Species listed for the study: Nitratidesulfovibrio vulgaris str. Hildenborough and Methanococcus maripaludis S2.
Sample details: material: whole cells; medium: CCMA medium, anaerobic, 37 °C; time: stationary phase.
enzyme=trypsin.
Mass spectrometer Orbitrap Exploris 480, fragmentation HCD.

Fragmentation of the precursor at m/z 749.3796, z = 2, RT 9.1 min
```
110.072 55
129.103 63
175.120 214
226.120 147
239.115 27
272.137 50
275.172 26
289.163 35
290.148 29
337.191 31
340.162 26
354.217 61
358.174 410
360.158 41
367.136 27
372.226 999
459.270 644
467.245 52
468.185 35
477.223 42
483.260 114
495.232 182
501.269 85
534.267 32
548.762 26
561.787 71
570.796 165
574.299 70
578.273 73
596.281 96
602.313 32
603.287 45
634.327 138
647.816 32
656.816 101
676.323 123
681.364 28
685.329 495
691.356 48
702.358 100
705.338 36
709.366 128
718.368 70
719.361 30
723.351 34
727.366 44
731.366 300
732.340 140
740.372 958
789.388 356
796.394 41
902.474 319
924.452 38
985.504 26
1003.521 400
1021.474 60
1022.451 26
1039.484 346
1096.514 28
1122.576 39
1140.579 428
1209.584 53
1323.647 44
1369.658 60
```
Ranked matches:
1. KGGDHTLSQDGINR - 99%
PTMs: none; Molecular formula: C60H100N22O23; Theoretical neutral mass: 1496.7332 Da; Bond coverage: 12 of 13; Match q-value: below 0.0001; Source protein: uroporphyrinogen-III C-methyltransferase (DVU_0734, Q72E45); Protein positions: 56-69; Observed mass: 1496.745 Da
Fragment annotation: y1 +R (175.12), y2 +N (289.16), y4 +GI (459.27), y5 +D (574.30), y6 +Q (702.36), y7 +S (789.39), y8 +L (902.47), y9 +T (1003.52), y10 +H (1140.58), y10++ (570.80), y12++ +GD (656.82), y13 +G (1369.66), y13++ (685.33), b4 (358.17), b5 +H (495.23), b6 +T (596.28), b7 +L (709.37), b8 +S (796.39), b9 +Q (924.45), b10 +D (1039.48), b11 +G (1096.51), b11++ (548.76), b12 +I (1209.58), y2-NH3 (272.14), y9-H2O (985.50), y10-H2O (1122.58), y10-H2O++ (561.79), y12-H2O++ (647.82), y13-H2O++ (676.32), b3-NH3 (226.12), b4-H2O (340.16), b5-H2O (477.22), b6-H2O (578.27), b7-H2O (691.36), b10-H2O (1021.47), b10-NH3 (1022.45), prec-H2O++ (740.37), int(HT) (239.12), int(GGDH) (367.14), immonium H (110.07)